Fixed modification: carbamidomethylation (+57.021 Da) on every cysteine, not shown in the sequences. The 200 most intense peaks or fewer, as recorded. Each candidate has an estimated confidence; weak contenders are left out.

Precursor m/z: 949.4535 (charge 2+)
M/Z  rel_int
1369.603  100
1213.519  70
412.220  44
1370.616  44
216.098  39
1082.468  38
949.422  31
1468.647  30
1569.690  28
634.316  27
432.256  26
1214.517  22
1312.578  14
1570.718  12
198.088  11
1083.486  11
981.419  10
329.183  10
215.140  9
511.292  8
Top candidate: NTLTVGVMTMTDSDKER
Estimated probability: 0.99
Not ruled out: -
Modifications: none
Molecular formula: C76H132N22O30S2
Monoisotopic mass: 1896.8921 Da
Mass error: +0.2 ppm
Matched intensity: 86%
Bond coverage: 10 of 16
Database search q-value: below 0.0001
Stretches of unproven order: N1-T2, M10-D12, S13-D14, K15-R17
Assigned peaks: 198.088 b2-H2O, 215.140 int TL, 216.098 b2, 329.183 b3, 412.220 b4-H2O, 432.256 y3, 511.292 b5-H2O, 634.316 y5, 981.419 y8, 1082.468 y9, 1213.519 y10, 1214.517 y10 M+1, 1312.578 y11, 1369.603 y12, 1370.616 y12 M+1, 1468.647 y13

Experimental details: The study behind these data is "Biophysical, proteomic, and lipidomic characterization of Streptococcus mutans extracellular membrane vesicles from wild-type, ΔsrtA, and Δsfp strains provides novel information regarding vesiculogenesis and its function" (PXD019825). The sample material stems from Streptococcus mutans serotype C. Sample details: material: cytoplasmic membrane; medium: Terleckyj defined medium; genotype: srtA deletion. The protein sample was treated with trypsin for digestion. For these measurements the instrument was Q Exactive HF.